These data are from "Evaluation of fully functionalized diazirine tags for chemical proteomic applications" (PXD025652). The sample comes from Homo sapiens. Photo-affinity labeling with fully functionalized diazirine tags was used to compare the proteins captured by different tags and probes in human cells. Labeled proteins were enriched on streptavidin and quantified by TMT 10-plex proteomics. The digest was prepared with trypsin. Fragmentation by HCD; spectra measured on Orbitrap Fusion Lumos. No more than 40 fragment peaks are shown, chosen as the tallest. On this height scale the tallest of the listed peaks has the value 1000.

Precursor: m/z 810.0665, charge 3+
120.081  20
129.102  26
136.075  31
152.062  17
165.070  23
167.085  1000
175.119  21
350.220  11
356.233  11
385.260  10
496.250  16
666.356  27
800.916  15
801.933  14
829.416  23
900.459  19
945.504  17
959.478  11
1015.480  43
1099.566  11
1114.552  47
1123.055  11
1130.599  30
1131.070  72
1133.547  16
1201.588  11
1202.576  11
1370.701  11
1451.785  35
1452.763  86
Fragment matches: 175.119 y1; 496.250 y4; 666.356 y6; 829.416 y7; 900.459 y8; 1015.480 y9; 1114.552 y10; 959.478 b8; 120.081 Imm-F; 136.075 Imm-Y
Sequence: TNKFTYGFQNIVDAYGIGTYR, 90%
Modifications: none | Chemical formula: C112H162N28O33 | Calculated mass: 2427.1859 Da | Error: -3.4 ppm | Matched intensity: 15% | Cleavages seen: 8 of 20 | Organism: Homo sapiens | Neutral mass: 2427.178 Da | Stretches of unproven order: T1-F8, Q9-I11, G16-I17, G18-Y20